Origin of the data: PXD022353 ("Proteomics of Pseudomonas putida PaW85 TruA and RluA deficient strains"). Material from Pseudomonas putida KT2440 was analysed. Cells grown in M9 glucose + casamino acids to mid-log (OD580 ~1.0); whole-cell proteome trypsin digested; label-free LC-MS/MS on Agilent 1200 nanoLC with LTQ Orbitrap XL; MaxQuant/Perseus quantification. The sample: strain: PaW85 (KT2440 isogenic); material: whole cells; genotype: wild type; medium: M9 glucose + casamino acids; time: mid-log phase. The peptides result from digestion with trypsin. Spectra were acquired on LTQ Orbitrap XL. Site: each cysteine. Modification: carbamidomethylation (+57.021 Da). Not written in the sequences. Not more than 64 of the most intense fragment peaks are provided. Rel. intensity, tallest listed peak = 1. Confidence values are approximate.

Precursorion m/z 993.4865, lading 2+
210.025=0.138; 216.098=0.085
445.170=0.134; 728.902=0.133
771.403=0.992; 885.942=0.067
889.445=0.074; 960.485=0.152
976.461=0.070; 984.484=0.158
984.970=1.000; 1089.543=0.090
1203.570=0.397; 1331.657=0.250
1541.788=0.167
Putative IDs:
1. NTNDPIKNEASNGLQNTR (90%)
Modifications: none | Molecular formula: C79H132N28O32 | Precursor mass error: +1.1 ppm | Matched intensity: 91% | Bond coverage: 7 of 17 | Species: Pseudomonas putida | Precursor neutral mass: 1984.958 Da
Annotation:
y8	889.445
y9	960.485
y10	1089.543
y11	1203.570
y12	1331.657
y14	1541.788
y14(2+)	771.403
y16(2+)	885.942
b2	216.098
b4	445.170
prec-18(2+)	984.484
prec-17(2+)	984.970